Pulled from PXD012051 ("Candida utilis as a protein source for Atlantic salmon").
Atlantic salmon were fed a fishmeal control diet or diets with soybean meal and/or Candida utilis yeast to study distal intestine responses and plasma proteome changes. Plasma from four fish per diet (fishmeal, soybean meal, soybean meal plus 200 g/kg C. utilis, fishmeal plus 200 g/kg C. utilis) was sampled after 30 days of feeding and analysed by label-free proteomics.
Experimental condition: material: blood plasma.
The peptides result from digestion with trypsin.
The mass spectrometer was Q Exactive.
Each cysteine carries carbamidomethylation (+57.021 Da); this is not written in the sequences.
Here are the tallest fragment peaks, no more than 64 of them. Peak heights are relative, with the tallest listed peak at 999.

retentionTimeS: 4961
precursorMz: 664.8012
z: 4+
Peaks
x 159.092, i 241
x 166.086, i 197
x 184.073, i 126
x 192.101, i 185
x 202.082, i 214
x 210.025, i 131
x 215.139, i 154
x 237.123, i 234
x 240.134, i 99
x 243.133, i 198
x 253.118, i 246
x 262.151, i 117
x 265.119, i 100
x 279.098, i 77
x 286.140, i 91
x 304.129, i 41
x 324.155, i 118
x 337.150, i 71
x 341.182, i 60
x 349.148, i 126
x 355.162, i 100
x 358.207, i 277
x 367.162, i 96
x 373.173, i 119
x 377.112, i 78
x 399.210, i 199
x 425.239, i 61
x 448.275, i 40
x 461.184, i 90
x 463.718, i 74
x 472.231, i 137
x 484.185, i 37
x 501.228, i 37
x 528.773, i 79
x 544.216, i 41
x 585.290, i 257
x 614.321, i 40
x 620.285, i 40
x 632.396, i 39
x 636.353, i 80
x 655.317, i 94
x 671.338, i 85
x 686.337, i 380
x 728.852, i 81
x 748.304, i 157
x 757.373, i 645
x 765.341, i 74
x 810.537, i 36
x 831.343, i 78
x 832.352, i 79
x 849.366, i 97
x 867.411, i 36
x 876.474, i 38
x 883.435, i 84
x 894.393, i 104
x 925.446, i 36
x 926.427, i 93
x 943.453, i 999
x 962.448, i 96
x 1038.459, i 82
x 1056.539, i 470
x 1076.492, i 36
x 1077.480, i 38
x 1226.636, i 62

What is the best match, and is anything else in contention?
YTEKDAGESGYDNGIIWATWHSR 0.90

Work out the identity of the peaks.
262.151 -> y2 | 399.210 -> y3 | 585.290 -> y4 | 686.337 -> y5 | 757.373 -> y6 | 943.453 -> y7 | 472.231 -> y7 2+ | 1056.539 -> y8 | 528.773 -> y8 2+ | 1226.636 -> y10 | 265.119 -> b2 | 765.341 -> b7 | 894.393 -> b8 | 925.446 -> y7-H2O | 926.427 -> y7-NH3 | 463.718 -> y7-NH3 2+ | 253.118 -> b4-NH3 2+ | 237.123 -> a2 | 279.098 -> int(YD) | 355.162 -> int(EKD-H2O) | 373.173 -> int(EKD) | 159.092 -> W immonium

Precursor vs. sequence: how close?
The error is -8.8 ppm relative to the theoretical m/z of 664.8070.